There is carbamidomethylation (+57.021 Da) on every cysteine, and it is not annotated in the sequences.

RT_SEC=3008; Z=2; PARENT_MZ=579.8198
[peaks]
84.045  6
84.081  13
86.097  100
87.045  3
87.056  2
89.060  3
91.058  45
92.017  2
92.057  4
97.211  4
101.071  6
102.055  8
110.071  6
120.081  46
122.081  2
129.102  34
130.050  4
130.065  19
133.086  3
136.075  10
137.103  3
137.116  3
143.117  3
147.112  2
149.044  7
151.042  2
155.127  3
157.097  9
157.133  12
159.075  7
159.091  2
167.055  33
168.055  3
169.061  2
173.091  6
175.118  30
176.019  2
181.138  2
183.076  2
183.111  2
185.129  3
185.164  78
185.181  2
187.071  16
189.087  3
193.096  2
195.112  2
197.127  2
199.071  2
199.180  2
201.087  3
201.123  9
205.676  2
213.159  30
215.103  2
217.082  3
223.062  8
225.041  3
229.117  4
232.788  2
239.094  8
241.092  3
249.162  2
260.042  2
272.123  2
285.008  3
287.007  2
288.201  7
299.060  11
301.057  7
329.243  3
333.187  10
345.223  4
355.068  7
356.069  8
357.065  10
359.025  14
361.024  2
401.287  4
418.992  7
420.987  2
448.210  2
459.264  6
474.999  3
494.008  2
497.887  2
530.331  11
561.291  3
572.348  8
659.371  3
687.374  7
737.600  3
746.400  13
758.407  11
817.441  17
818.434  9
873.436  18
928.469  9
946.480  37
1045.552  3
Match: LVQ(+0.98)ASEELLR
Match confidence: near certain, 99%
Mods: deamidation on Q3 | Theoretical neutral mass: 1157.6292 Da | Precursor mass error: -3.6 ppm | Protein: Nucleoside diphosphate kinase 3 (NME3, Q13232) | Stretches of unproven order: none
Fragment matches: 84.045 = Imm-E-H2O; 86.097 = Imm-L/I; 102.055 = Imm-E; 175.118 = y1; 185.164 = a2; 213.159 = b2; 288.201 = y2; 401.287 = y3; 530.331 = y4; 659.371 = y5; 746.400 = y6; 817.441 = y7; 928.469 = y8-H2O; 946.480 = y8; 1045.552 = y9

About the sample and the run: organism=Homo sapiens. Sample details: strain: HEK293; material: NOX4 co-immunoprecipitate from cell lysate; treatment: bait: anti-NOX4 antibody; mixed: NOX4 overexpressing versus control HEK293 cells; fraction: gel slice 02. Protease for the digest: trypsin. The spectra were recorded with HCD fragmentation.